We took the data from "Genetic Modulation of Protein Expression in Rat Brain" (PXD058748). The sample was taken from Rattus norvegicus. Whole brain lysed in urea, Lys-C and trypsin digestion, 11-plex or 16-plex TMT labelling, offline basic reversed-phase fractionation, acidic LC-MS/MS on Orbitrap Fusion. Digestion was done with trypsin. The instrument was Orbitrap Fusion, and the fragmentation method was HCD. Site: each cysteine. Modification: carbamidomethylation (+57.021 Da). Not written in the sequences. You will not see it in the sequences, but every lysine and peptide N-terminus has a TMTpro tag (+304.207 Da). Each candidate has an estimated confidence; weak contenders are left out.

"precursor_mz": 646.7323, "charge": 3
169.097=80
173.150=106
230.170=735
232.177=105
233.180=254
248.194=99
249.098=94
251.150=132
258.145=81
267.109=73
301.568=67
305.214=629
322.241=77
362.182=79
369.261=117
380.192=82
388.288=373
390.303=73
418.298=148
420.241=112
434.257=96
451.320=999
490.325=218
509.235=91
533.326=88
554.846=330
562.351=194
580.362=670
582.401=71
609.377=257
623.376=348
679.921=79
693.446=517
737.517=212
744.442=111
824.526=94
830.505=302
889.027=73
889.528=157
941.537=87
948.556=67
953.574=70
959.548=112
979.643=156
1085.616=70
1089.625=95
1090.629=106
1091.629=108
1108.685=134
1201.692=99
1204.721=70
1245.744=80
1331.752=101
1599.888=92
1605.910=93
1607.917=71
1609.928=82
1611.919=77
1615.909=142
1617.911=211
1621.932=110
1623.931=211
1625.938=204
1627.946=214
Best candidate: KLEEHLEK
Assignment confidence: 0.99
Other possibilities: none found
Intensity explained: 52%; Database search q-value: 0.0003; From protein: Protein Hook homolog 3 (Hook3, A0A8I5ZWS4)
What each peak is: 249.098 [EH-H2O internal] | 251.150 [HL internal] | 267.109 [EH internal] | 305.214 [whole tag] | 362.182 [EHL-H2O internal] | 369.261 [b1 2+] | 380.192 [EHL internal] | 451.320 [y1] | 490.325 [b3 2+] | 509.235 [LEEH internal] | 554.846 [b4 2+] | 562.351 [y2-H2O] | 580.362 [y2] | 623.376 [b5 2+] | 679.921 [b6 2+] | 693.446 [y3] | 737.517 [b1] | 744.442 [b7 2+] | 830.505 [y4] | 941.537 [y5-H2O] | 959.548 [y5] | 979.643 [b3] | 1108.685 [b4] | 1245.744 [b5]